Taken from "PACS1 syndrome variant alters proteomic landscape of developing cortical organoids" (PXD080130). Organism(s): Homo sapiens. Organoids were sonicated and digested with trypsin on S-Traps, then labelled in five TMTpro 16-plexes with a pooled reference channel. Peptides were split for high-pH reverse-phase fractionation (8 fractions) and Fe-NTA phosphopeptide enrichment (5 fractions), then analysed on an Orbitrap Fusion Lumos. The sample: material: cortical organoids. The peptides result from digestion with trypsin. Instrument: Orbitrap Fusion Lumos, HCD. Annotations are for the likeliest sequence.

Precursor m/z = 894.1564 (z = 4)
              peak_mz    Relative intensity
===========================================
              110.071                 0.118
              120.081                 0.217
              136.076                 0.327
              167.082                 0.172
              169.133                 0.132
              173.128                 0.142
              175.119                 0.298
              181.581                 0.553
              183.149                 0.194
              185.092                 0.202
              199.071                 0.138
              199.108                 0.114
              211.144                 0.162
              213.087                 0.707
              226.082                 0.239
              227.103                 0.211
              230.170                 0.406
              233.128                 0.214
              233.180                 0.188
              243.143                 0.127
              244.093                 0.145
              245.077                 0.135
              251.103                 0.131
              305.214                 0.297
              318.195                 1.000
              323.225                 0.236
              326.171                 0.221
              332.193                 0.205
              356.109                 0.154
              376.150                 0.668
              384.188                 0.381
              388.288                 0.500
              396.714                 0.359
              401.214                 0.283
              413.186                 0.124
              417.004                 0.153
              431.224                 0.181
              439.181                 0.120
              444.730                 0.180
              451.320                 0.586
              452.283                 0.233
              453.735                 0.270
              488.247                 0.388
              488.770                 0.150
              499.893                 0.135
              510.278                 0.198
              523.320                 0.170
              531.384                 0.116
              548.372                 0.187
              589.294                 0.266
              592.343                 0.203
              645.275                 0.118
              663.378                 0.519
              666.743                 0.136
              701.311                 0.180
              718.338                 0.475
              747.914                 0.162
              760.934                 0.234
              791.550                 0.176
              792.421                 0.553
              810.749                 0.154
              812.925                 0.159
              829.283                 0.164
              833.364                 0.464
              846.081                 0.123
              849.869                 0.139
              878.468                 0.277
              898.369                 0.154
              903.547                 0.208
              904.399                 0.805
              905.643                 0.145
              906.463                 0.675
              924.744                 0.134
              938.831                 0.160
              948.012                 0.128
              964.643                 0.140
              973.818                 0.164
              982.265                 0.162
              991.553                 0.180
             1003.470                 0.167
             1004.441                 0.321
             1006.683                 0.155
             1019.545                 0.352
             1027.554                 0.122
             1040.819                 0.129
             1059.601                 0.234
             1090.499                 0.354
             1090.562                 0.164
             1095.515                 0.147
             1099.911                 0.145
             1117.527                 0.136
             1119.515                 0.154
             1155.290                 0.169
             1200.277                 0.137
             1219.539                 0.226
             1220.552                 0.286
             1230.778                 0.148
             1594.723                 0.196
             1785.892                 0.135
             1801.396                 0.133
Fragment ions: imm(F) (120.081), imm(Y) (136.076), y1 (175.119), tag ion (305.214), internal IPD (326.171), internal PYD (376.150), y3-NH3 (384.188), y3 (401.214), b1 (452.283), y4 (488.247), b2 (523.320), y5 (589.294), b3-H3PO4 (592.343), b4-H3PO4 (663.378), y6-NH3 (701.311), y6 (718.338), b5-H3PO4 (792.421), y7 (833.364), y8 (904.399), b6-H3PO4 (906.463), y9 (1003.470), b6 (1004.441), b7-H3PO4 (1019.545), y10 (1090.499), b7 (1117.527), y11 (1219.539), y11 M+1 (1220.552)
Putative peptide: (tmtpro)-FAS(ph)AENIPDLPYDYSSSLESVADETSPER, confident, 99%
Mods: a TMTpro tag on the N-terminus and phosphorylation on S3 | Formula: C146[13C]7H231N34[15N]2O60P | Mass error: -2.2 ppm | Backbone bonds with an ion: 14 of 28 | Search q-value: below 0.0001 | Source protein: Biotin--protein ligase (HLCS, P50747) | Taxon: Homo sapiens | Observed mass: 3572.596 Da